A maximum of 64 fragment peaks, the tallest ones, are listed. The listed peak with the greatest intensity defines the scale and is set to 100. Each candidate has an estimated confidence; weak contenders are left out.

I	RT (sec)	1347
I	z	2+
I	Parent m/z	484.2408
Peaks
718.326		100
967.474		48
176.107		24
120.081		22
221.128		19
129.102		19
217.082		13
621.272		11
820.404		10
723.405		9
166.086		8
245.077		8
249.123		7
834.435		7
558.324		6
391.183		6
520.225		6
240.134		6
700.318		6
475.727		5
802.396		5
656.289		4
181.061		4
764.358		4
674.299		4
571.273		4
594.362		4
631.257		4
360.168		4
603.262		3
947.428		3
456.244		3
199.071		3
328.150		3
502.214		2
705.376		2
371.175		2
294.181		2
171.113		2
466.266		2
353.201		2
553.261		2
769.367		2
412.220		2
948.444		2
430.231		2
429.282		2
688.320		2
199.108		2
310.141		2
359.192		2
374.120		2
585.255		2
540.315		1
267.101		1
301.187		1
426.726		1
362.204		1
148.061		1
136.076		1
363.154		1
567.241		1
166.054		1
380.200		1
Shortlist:
1. DEEKTAKF: very high
Calculated mass: 966.4658 Da | Intensity explained: 36% | Bonds covered: 7 of 7 | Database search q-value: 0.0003 | Precursor neutral mass: 966.467 Da | Residues the ladder does not order: none
Assignments:
120.081 Imm-F
166.086 y_1+
217.082 a_2+
245.077 b_2+
294.181 y_2+
301.187 internal KTA
353.201 y_6-H2O++
359.192 internal EKT
362.204 y_6++
374.120 b_3+
426.726 y_7++
429.282 internal KTAK
430.231 internal EKTA
466.266 y_4+
475.727 prec-NH3++
502.214 b_4+
585.255 b_5-H2O+
594.362 y_5+
603.262 b_5+
656.289 b_6-H2O+
674.299 b_6+
723.405 y_6+
802.396 b_7+
834.435 y_7-H2O+
967.474 prec+

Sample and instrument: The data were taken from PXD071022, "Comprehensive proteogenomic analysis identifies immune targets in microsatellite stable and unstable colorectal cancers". Sample: Homo sapiens. Conditions of this sample: material: primary tumor tissue (large intestine); clinical group: colorectal adenocarcinoma; extract: HLA class I peptides (W6/32 immunoprecipitation). These peptides were analyzed without prior protease digestion. Acquisition instrument: Orbitrap Ascend.